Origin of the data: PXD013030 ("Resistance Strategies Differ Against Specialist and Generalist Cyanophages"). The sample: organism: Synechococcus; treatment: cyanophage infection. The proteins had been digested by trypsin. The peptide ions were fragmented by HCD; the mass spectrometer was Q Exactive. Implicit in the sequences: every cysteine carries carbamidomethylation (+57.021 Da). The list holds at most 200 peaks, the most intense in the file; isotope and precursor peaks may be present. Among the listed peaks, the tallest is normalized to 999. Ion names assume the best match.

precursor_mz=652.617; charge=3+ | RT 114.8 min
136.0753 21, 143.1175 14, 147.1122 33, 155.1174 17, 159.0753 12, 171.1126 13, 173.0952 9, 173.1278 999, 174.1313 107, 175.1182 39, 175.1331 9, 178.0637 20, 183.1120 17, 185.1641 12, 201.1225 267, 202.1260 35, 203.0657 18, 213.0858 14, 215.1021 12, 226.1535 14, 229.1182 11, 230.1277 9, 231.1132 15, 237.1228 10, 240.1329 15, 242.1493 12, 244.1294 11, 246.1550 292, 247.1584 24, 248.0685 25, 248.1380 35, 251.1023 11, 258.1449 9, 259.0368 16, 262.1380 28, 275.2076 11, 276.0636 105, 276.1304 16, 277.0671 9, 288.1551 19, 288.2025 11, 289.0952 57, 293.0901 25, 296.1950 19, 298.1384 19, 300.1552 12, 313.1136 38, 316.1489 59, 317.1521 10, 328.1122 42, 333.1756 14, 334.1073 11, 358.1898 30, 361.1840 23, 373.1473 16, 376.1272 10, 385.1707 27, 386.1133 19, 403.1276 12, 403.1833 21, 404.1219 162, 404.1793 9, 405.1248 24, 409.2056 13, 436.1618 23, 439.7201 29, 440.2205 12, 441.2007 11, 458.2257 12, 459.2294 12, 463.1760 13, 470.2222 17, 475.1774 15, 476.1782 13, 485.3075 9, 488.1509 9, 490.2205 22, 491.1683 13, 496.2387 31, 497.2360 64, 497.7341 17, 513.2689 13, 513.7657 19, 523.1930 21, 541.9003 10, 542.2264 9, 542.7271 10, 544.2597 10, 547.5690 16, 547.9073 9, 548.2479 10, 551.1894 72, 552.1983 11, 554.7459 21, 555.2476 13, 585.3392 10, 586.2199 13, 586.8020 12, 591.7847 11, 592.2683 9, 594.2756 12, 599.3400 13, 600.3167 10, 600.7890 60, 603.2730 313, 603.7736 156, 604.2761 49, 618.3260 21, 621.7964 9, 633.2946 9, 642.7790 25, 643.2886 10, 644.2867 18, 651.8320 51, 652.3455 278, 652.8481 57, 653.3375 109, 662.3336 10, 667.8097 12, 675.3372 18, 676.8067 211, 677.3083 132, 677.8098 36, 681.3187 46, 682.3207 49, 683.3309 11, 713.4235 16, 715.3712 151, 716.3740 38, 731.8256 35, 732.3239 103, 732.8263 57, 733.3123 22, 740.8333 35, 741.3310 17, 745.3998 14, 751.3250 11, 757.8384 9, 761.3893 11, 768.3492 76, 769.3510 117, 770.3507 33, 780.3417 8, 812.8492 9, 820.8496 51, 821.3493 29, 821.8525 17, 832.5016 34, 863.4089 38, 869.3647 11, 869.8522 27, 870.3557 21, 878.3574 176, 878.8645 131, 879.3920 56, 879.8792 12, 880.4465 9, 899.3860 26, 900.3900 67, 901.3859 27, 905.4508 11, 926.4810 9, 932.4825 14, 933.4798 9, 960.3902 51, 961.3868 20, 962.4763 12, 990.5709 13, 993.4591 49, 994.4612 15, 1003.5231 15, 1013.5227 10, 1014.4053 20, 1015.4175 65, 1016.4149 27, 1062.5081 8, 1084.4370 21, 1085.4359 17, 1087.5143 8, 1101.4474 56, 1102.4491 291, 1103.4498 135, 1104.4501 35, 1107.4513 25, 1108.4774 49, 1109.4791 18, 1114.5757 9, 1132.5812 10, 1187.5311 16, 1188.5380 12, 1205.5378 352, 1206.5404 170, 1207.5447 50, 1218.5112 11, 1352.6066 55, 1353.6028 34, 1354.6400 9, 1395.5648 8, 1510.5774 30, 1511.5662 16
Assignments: 175.12 is y1 +R, 246.16 is y2 +A, 361.18 is y3 +D, 490.22 is y4 +E, 715.37 is y6 +PK, 358.19 is y6++, 439.72 is y7++ +Y, 993.46 is y8 +D, 497.24 is y8++, 1108.48 is y9 +D, 554.75 is y9++, 1205.54 is y10 +P, 603.27 is y10++, 1352.61 is y11 +F, 676.81 is y11++, 740.83 is y12++ +Q, 820.85 is y13++ +C, 547.57 is y13+++, 878.36 is y14++ +D, 201.12 is b2 +TV, 316.15 is b3 +D, 1187.53 is y10-H2O, 731.83 is y12-H2O++, 732.32 is y12-NH3++, 869.36 is y14-H2O++, 869.85 is y14-NH3++, 183.11 is b2-H2O, 298.14 is b3-H2O, 173.13 is a2, 288.16 is a3, 213.09 is int. PD, 215.10 is int. VD, 226.15 is int. PK, 240.13 is int. KE-H2O, 248.07 is int. DC-CO, 248.14 is int. QF-CO, 258.14 is int. KE, 276.06 is int. DC, 276.13 is int. QF, 289.10 is int. CQ, 328.11 is int. PDD, 404.12 is int. DCQ, 436.16 is int. CQF, 470.22 is int. PKED, 475.18 is int. FPDD, 551.19 is int. DCQF, 136.08 is Y immonium, 174.13 is a2 13C, 175.13 is a2 13C2, 202.13 is b2 13C, 247.16 is y2 13C, 277.07 is int. DC 13C, 317.15 is b3 13C, 405.12 is int. DCQ 13C, 440.22 is y7++ 13C, 497.73 is y8++ 13C, 547.91 is y13+++ 13C, 555.25 is y9++ 13C, 603.77 is y10++ 13C, 604.28 is y10++ 13C2, 677.31 is y11++ 13C, 677.81 is y11++ 13C2, 716.37 is y6 13C, 732.83 is y12-NH3++ 13C, 741.33 is y12++ 13C, 821.35 is y13++ 13C, 821.85 is y13++ 13C2, 870.36 is y14-NH3++ 13C, 878.86 is y14++ 13C, 994.46 is y8 13C, 1109.48 is y9 13C, 1188.54 is y10-H2O 13C, 1206.54 is y10 13C, 1207.54 is y10 13C2, 1353.60 is y11 13C
Best hit: TVDCQFPDDYPKEDAR
Posterior probability: 99%
Other candidates: none found
Cleavages seen: 13 of 15; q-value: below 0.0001; Residues whose order the peaks leave open: T1-V2, P11-K12
Probably co-isolated: SLSDMSGQSFDK, 2+, precursor 651.29. Ions: 147.11 is y1, 262.14 is y2, 403.18 is b4, 409.21 is y3, 496.24 is y4, 681.32 is y6, 768.35 is y7, 899.39 is y8, 1101.45 is y10